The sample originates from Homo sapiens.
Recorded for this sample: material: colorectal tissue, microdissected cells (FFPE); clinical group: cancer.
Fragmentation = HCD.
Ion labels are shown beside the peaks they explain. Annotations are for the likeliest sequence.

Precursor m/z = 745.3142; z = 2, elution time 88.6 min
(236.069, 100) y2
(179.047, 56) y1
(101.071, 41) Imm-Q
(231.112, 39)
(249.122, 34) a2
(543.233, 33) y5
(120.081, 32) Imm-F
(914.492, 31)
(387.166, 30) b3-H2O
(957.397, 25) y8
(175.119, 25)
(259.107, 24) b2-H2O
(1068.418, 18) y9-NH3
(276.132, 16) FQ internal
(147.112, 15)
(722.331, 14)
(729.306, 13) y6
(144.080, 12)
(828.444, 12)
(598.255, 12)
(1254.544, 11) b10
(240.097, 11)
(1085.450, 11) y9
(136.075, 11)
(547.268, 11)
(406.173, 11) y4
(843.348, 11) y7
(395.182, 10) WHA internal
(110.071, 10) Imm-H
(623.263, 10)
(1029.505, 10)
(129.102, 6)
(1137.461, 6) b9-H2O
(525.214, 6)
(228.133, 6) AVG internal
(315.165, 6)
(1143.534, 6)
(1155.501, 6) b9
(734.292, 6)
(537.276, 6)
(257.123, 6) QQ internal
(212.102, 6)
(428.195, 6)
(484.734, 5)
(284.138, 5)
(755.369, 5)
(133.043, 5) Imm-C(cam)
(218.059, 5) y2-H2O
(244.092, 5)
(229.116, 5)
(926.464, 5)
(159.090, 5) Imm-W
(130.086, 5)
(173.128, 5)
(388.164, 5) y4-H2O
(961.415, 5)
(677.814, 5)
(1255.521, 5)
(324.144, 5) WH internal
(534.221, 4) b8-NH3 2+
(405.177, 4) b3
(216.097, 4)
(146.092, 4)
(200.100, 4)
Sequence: EFQQNNWHAVGC[Carbamidomethyl] (confidence 99%)
PTMs: carbamidomethylation on C12; Formula: C64H88N20O20S; Monoisotopic mass: 1488.6204 Da; Precursor mass error: -4.4 ppm; Bonds covered: 9 of 11; From protein: Methionine adenosyltransferase 2 subunit beta (MAT2B, Q9NZL9); Organism: Homo sapiens; Measured neutral mass: 1488.614 Da; Order not fixed by the main ion series: E1-Q3